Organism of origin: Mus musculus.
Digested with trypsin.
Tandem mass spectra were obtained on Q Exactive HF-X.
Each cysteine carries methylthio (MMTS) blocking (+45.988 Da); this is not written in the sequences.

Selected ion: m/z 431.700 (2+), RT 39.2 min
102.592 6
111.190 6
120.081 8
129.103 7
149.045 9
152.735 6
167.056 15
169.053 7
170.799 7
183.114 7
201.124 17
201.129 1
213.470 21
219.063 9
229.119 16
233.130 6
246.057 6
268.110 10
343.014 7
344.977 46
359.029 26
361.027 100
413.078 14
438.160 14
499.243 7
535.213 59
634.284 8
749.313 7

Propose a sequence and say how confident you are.
LDVPCGGR
Confidence: 99%
Alternative assignments: none

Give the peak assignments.
y5 at 535.213 | a2 at 201.124 | b2 at 229.119 | y4 at 438.160 | y5(2+) at 268.110 | y6 at 634.284 | y7 at 749.313

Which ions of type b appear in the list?
b2.

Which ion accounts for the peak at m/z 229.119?
The peak at m/z 229.119 belongs to b2, i.e. the first 2 residues (LD), charge 1+.

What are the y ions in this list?
y4, y5, y6 and y7.

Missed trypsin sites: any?
No missed sites.